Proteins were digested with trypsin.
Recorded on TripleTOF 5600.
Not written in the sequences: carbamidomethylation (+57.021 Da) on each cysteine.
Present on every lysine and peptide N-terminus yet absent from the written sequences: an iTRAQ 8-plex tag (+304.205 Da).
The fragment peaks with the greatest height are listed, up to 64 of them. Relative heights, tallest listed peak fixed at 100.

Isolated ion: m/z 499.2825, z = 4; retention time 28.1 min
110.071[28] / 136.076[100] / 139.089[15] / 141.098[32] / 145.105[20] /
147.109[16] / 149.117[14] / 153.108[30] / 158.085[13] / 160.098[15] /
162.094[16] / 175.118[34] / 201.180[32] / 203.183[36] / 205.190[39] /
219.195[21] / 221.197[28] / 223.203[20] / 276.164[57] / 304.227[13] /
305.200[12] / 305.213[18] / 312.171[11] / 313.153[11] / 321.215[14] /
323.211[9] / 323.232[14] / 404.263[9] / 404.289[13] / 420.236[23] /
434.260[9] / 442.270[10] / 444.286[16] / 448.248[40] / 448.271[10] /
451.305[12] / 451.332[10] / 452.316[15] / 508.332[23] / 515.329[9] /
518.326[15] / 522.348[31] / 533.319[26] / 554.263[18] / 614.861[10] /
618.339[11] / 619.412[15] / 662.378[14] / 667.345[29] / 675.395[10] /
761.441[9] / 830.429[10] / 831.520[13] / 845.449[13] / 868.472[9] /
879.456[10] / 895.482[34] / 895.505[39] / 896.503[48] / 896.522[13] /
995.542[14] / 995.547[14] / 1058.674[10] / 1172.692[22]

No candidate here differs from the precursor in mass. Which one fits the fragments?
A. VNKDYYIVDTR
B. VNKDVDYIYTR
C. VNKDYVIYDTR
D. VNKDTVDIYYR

VNKDYVIYDTR, option C. A count of matched b and y ions gives 6 for A, 5 for B, 8 for C and 4 for D.

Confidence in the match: 0.99
Peaks accounted for:
- y1, 175.118
- y2, 276.164
- y4, 554.263
- y5, 667.345
- b1, 404.289
- b2, 518.326
- b4++, 533.319
- b5++, 614.861
- int. NKD, 662.378
- imm. Y, 136.076
- whole tag, 305.213